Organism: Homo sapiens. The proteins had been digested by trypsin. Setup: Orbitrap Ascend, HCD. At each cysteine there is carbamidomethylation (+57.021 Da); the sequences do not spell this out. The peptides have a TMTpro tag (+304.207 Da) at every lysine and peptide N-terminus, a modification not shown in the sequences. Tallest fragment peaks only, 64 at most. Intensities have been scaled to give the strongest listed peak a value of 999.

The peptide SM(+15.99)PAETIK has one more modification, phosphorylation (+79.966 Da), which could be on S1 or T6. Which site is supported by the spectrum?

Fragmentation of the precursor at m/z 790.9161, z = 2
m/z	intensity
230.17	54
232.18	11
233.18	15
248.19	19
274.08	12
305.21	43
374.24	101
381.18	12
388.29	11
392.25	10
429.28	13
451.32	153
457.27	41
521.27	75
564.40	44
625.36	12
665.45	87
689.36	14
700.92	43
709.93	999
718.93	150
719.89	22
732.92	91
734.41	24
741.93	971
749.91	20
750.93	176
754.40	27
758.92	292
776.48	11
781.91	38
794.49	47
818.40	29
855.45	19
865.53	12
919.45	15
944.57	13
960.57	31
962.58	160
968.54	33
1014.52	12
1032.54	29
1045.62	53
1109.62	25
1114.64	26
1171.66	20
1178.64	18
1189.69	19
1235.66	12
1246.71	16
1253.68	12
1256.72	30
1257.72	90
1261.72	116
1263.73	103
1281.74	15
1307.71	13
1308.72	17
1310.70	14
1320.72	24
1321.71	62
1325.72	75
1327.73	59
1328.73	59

A modification at S1 accounts for y3 at 665.45, y4 at 794.49 and y6 at 962.58, whereas one at T6 does not. With the modification at S1, the peptide reads S(+79.97)M(+15.99)PAETIK.

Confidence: 99%
Peak assignments: 741.93: precursor-H3PO4++ | 758.92: precursor-CH4SO++ | 962.58: y6 | 451.32: y1 | 665.45: y3 | 521.27: b2-H3PO4 | 1045.62: y7-CH4SO | 794.49: y4 | 564.40: y2 | 305.21: tag ion | 781.91: precursor-H2O++ | 818.40: b5-H3PO4 | 1032.54: b7-H3PO4 | 1109.62: y7 | 919.45: b6-H3PO4 | 689.36: b4-H3PO4 | 944.57: y6-H2O | 865.53: y5 | 776.48: y4-H2O